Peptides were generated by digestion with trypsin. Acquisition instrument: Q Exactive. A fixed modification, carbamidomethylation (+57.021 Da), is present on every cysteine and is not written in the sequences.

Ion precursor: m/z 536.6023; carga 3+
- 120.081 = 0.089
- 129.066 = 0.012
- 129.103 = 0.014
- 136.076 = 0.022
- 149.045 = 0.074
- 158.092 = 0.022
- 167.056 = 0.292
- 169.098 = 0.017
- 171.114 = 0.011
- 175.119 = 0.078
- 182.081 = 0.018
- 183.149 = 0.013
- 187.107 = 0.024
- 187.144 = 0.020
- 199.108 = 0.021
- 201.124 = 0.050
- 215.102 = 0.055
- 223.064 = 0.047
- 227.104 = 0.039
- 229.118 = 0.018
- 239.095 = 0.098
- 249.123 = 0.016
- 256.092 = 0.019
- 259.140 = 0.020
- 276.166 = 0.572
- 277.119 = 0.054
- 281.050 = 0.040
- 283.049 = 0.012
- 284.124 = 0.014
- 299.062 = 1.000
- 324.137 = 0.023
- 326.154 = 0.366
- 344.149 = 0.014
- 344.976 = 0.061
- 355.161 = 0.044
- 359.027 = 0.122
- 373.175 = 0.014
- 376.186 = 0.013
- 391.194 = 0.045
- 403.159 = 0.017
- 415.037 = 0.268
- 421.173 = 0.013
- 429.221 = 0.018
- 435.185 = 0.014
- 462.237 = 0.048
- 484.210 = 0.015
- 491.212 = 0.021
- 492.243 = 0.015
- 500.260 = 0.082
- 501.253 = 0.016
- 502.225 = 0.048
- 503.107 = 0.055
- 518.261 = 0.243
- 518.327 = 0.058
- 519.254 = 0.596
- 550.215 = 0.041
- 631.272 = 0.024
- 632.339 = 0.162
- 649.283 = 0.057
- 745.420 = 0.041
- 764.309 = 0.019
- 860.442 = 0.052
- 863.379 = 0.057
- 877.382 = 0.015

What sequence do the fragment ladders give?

In neutral form, the 3+ precursor at m/z 536.6023 has a mass of 1606.785 Da.

The y ions, taken from the C-terminus, build up from water plus a proton (19.018):
y1 175.119: +156.101 = R
y2 276.166: +101.047 = T
y3 391.194: +115.028 = D
y4 462.237: +71.043 = A
y5 519.254: +57.017 = G
y6 632.339: +113.085 = L/I
y7 745.420: +113.081 = L/I
y8 860.442: +115.022 = D
From the final y ion to the whole peptide (MH+): 747.35 = an open gap

b ions in order from the N-terminus, measured from a proton (1.007):
b2 215.102: +214.095 = maybe D + V; order not shown
b4 373.175: +158.073 = maybe A + S, or G + T; order not shown
b6 649.283: +276.108 = maybe E + F; order not shown
b8 863.379: +214.096 = maybe D + V; order not shown

Across the two ladders, b 649.283 to the complement of y 860.442: 99.07 = V

What the steps support is [214.095 Da][158.073 Da][276.108 Da]VDLLGADTR; they leave the rest open. I and L are not distinguished.

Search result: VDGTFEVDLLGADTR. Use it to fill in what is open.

VD accounts for the 214.095 gap (calc. 214.095).
GT accounts for the 158.073 gap (calc. 158.069).
FE accounts for the 276.108 gap (calc. 276.111).
The whole peptide comes to 1606.784 Da, against 1606.785 measured.

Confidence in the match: 99%
Peaks accounted for: 175.119 [y1+], 276.166 [y2+], 391.194 [y3+], 462.237 [y4+], 519.254 [y5+], 632.339 [y6+], 745.420 [y7+], 860.442 [y8+], 215.102 [b2+], 373.175 [b4+], 649.283 [b6+], 863.379 [b8+], 158.092 [y1-NH3+], 259.140 [y2-NH3+], 355.161 [b4-H2O+], 502.225 [b5-H2O+], 631.272 [b6-H2O+], 187.107 [a2+], 376.186 [internal FEV], 421.173 [internal DGTF], 435.185 [internal GTFE], 491.212 [internal FEVD], 120.081 [immonium F]